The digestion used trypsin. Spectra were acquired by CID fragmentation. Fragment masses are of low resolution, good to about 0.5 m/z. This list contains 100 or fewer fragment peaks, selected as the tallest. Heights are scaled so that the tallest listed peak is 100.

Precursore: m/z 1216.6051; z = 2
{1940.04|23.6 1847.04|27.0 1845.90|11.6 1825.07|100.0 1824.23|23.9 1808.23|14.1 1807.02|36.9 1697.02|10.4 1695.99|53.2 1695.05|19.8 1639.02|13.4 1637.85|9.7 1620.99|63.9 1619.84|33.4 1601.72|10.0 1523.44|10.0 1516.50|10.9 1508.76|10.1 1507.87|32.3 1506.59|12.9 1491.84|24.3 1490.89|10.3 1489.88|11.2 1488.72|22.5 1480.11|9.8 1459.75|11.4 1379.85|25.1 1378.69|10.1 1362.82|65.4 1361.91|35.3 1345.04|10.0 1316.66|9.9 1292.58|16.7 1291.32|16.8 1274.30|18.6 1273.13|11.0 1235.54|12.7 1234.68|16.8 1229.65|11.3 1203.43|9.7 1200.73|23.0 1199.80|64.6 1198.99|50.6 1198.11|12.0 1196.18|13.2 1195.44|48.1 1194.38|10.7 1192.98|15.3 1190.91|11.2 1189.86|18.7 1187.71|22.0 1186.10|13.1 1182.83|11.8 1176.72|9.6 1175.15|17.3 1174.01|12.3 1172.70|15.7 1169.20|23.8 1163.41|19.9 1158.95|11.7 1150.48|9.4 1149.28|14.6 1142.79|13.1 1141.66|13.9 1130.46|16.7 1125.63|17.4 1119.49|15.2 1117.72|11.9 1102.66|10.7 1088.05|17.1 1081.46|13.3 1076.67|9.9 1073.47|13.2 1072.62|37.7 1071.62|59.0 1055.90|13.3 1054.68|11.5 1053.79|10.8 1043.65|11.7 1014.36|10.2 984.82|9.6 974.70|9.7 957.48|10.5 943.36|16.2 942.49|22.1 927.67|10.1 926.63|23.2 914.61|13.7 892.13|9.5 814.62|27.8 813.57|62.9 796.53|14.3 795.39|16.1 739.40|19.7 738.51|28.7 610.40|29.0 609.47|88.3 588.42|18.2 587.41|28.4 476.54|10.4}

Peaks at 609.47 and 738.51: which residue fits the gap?
The residue mass of glutamate (E) is 129.04, which matches the gap of 129.04.

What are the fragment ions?
y4 at 587.41, b3 at 609.47, b3 M+1 at 610.40, b4 at 738.51, b5 at 795.39, y6 at 813.57, y6 M+1 at 814.62, a6 at 914.61, y7 at 926.63, y7 M+1 at 927.67, b6 at 942.49, b6 M+1 at 943.36, a7 at 1043.65, y8 at 1054.68, b7 at 1071.62, b7 M+1 at 1072.62, y9 at 1141.66, y10 at 1198.99, b8 at 1234.68, b8 M+1 at 1235.54, y11 at 1361.91, b10 at 1378.69, b11-H2O at 1488.72, b11-H2O M+1 at 1489.88, y12 at 1490.89, b12 at 1619.84, y13-NH3 at 1620.99, y13 at 1637.85, y14 at 1695.05, y15-NH3 at 1807.02, b14 at 1845.90

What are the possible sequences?
[+229.1629]-TYDEGFEYGSQLPEWLLR
Certainty: 99%
Competing matches: -